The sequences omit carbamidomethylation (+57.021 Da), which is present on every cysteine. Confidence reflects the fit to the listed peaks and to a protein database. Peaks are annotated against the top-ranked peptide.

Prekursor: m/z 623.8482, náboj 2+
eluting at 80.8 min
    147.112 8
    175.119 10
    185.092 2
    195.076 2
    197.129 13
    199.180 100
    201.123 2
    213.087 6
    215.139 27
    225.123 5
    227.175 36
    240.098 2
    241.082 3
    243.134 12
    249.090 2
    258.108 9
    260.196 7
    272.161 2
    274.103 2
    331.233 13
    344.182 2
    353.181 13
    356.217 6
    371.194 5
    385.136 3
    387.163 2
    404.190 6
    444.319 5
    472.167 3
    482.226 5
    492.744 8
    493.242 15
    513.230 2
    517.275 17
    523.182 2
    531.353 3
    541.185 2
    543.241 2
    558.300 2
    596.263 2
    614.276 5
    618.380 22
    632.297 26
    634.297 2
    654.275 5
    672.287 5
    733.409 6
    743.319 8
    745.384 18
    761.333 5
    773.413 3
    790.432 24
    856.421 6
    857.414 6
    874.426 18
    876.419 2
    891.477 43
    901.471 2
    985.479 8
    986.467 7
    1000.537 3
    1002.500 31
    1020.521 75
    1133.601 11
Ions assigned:
147.112	y1 +K
260.196	y2 +L
331.233	y3 +A
444.319	y4 +L
531.353	y5 +S
618.380	y6 +S
733.409	y7 +D
790.432	y8 +G
891.477	y9 +T
1020.521	y10 +E
1133.601	y11 +I
227.175	b2 +II
356.217	b3 +E
1002.500	y10-H2O
558.300	y11-H2O++
199.180	a2
201.123	int. SL
272.161	int. SLA
274.103	int. TGD
344.182	int. IET
Candidate sequences:
* IIETGDSSLALK - 0.99
Formula: C54H95N13O20
Explained intensity: 56%
Neutral mass: 1245.682 Da
Stretches of unproven order: none
Likely co-fragmented peptide: EIQEIDLNDR [z=2] - y1 175.119, b2 243.134, b3 371.194, y3 404.190, y4 517.275, y5 632.297, y6 745.384, y7 874.426

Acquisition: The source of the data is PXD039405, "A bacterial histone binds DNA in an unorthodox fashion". Sample details: organism: Bdellovibrio bacteriovorus; material: cells; extract: whole cell extract; method: Q Exactive, HCD, 120 min gradient. For digestion, trypsin was used. How were the ions fragmented? By HCD.